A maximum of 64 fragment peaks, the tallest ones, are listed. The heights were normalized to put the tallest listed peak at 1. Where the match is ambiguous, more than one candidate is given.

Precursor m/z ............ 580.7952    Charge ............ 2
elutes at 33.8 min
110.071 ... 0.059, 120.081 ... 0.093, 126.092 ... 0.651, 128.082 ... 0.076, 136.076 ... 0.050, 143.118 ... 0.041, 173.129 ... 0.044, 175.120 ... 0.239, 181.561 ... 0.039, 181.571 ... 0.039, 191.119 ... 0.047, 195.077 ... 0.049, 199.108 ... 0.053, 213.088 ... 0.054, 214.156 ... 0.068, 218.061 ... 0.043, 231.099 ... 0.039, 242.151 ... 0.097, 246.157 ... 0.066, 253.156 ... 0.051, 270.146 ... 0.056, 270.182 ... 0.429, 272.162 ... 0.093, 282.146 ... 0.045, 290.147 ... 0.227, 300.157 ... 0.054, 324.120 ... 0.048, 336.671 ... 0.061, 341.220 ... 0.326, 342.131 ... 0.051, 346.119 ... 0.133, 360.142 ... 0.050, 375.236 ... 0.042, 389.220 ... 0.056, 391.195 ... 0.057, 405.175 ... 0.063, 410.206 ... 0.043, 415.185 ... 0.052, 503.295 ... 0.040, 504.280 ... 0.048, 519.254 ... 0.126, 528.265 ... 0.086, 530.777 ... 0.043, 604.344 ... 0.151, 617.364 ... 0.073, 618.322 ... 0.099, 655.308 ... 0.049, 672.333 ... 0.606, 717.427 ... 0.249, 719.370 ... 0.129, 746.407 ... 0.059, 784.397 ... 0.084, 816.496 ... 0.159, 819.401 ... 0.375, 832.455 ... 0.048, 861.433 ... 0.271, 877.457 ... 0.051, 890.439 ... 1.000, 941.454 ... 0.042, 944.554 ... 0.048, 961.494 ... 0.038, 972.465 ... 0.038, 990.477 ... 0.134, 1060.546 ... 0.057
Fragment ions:
ion	m/z
y(1)+	175.120
y(3)+	375.236
y(4)+	504.280
y(5)+	617.364
y(6)+	746.407
y(7)+	861.433
y(8)+	990.477
b(2)+	300.157
b(3)+	415.185
y(8)-H2O+	972.465
b(2)-H2O+	282.146
a(1)+	143.118
a(2)+	272.162
K(ac)-NH3 immonium	126.092
Ranked matches:
* K(+42.01)EDELELSR (confidence 98%)
Molecular formula: C48H81N13O20 | Error: +3.2 ppm | Bonds covered: 7 of 8 | Taxon: Saccharomyces cerevisiae | Order not fixed by the main ion series: L7-S8

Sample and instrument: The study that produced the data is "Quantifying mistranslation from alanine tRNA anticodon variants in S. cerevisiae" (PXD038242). Biological source: Saccharomyces cerevisiae. The sample: material: cells; medium: medium lacking leucine and uracil. Proteins were cut into peptides with trypsin. For these measurements the instrument was Orbitrap Eclipse and fragmentation was done by HCD.